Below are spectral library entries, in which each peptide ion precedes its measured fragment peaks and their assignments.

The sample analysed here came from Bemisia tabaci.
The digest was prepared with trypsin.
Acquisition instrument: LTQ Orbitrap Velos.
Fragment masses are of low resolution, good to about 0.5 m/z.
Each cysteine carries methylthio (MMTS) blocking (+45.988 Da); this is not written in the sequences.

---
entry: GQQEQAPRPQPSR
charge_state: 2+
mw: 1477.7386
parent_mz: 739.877
peak_list:
- MZ: 342.54
  I: 72
- MZ: 359.45
  I: 148
- MZ: 368.46
  I: 81
- MZ: 443.38
  I: 87
- MZ: 454.93
  I: 125
  ion: "y8²⁺"
- MZ: 496.26
  I: 76
- MZ: 510.02
  I: 300
- MZ: 518.84
  I: 788
  ion: "y9²⁺"
- MZ: 583.30
  I: 122
  ion: "y10²⁺"
- MZ: 584.27
  I: 740
  ion: "y5"
- MZ: 585.35
  I: 138
  ion: "y5 13C"
- MZ: 608.37
  I: 99
- MZ: 624.27
  I: 87
  ion: "b6-H2O"
- MZ: 638.74
  I: 105
- MZ: 642.37
  I: 127
  ion: "b6"
- MZ: 647.56
  I: 88
  ion: "y11²⁺"
- MZ: 716.74
  I: 115
- MZ: 719.37
  I: 80
- MZ: 721.32
  I: 206
  ion: "b7-H2O"
- MZ: 722.53
  I: 834
- MZ: 723.37
  I: 192
- MZ: 731.12
  I: 999
  ion: "p-H2O²⁺"
- MZ: 731.82
  I: 229
- MZ: 777.38
  I: 209
- MZ: 778.43
  I: 86
- MZ: 820.39
  I: 917
  ion: "y7-NH3"
- MZ: 821.40
  I: 298
  ion: "y7-NH3 13C"
- MZ: 867.41
  I: 101
  ion: "a8"
- MZ: 891.40
  I: 399
  ion: "y8-NH3"
- MZ: 892.35
  I: 125
  ion: "y8-NH3 13C"
- MZ: 895.32
  I: 423
  ion: "b8"
- MZ: 896.32
  I: 127
  ion: "b8 13C"
- MZ: 1019.36
  I: 163
- MZ: 1120.38
  I: 200
  ion: "b10"
- MZ: 1121.38
  I: 96
  ion: "b10 13C"
- MZ: 1148.41
  I: 134
- MZ: 1304.37
  I: 123
  ion: "b12"
- MZ: 1305.46
  I: 93
  ion: "b12 13C"
- MZ: 1322.46
  I: 107
- MZ: 1323.46
  I: 74
Chance of being right: 99%

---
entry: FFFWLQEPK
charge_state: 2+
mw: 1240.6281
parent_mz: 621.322
peak_list:
- MZ: 244.21
  I: 96
  ion: "y2"
- MZ: 267.26
  I: 259
  ion: "a2"
- MZ: 295.37
  I: 274
  ion: "b2"
- MZ: 355.50
  I: 121
- MZ: 373.38
  I: 108
  ion: "y3"
- MZ: 397.50
  I: 51
- MZ: 442.36
  I: 148
  ion: "b3"
- MZ: 474.42
  I: 195
  ion: "y7²⁺"
- MZ: 501.30
  I: 238
  ion: "y4"
- MZ: 532.92
  I: 60
- MZ: 587.05
  I: 168
- MZ: 598.49
  I: 53
- MZ: 599.31
  I: 51
- MZ: 600.34
  I: 93
  ion: "a4"
- MZ: 602.36
  I: 67
- MZ: 603.23
  I: 122
- MZ: 604.12
  I: 86
- MZ: 604.92
  I: 57
- MZ: 608.21
  I: 121
- MZ: 608.89
  I: 451
- MZ: 612.46
  I: 177
  ion: "p-H2O²⁺"
- MZ: 614.34
  I: 282
  ion: "y5"
- MZ: 628.30
  I: 53
  ion: "b4"
- MZ: 653.75
  I: 101
- MZ: 710.17
  I: 60
- MZ: 741.32
  I: 181
  ion: "b5"
- MZ: 774.58
  I: 91
- MZ: 777.50
  I: 70
- MZ: 778.43
  I: 73
- MZ: 783.27
  I: 102
- MZ: 784.00
  I: 95
- MZ: 800.39
  I: 463
  ion: "y6"
- MZ: 801.41
  I: 126
  ion: "y6 13C"
- MZ: 856.00
  I: 49
- MZ: 857.34
  I: 76
- MZ: 869.40
  I: 153
  ion: "b6"
- MZ: 870.41
  I: 57
  ion: "b6 13C"
- MZ: 947.38
  I: 999
  ion: "y7"
- MZ: 948.42
  I: 332
  ion: "y7 13C"
- MZ: 998.29
  I: 123
  ion: "b7"
Chance of being right: 99%

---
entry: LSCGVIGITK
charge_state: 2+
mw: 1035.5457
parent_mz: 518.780
peak_list:
- MZ: 173.10
  I: 60
  ion: "a2"
- MZ: 201.06
  I: 142
  ion: "b2"
- MZ: 248.18
  I: 75
  ion: "y2"
- MZ: 332.38
  I: 82
- MZ: 361.55
  I: 33
- MZ: 375.33
  I: 35
- MZ: 407.41
  I: 46
- MZ: 418.59
  I: 353
  ion: "y8²⁺"
- MZ: 419.44
  I: 85
- MZ: 436.06
  I: 155
- MZ: 478.30
  I: 31
- MZ: 488.24
  I: 85
  ion: "b5-H2O"
- MZ: 500.48
  I: 67
- MZ: 501.35
  I: 40
- MZ: 506.23
  I: 206
  ion: "b5"
- MZ: 507.20
  I: 47
  ion: "b5 13C"
- MZ: 508.40
  I: 28
- MZ: 509.86
  I: 583
  ion: "p-H2O²⁺"
- MZ: 531.33
  I: 437
  ion: "y5"
- MZ: 532.30
  I: 81
  ion: "y5 13C"
- MZ: 591.28
  I: 30
  ion: "a6"
- MZ: 601.27
  I: 46
  ion: "b6-H2O"
- MZ: 619.24
  I: 108
  ion: "b6"
- MZ: 630.39
  I: 105
  ion: "y6"
- MZ: 631.39
  I: 30
  ion: "y6 13C"
- MZ: 670.51
  I: 383
- MZ: 676.36
  I: 53
  ion: "b7"
- MZ: 685.45
  I: 29
- MZ: 687.43
  I: 233
  ion: "y7"
- MZ: 688.42
  I: 71
  ion: "y7 13C"
- MZ: 757.34
  I: 47
- MZ: 771.34
  I: 30
  ion: "b8-H2O"
- MZ: 789.34
  I: 93
  ion: "b8"
- MZ: 836.39
  I: 999
  ion: "y8"
- MZ: 837.34
  I: 291
  ion: "y8 13C"
- MZ: 870.41
  I: 121
- MZ: 871.42
  I: 45
- MZ: 923.37
  I: 204
  ion: "y9"
- MZ: 924.41
  I: 52
  ion: "y9 13C"
- MZ: 933.31
  I: 29
Chance of being right: 99%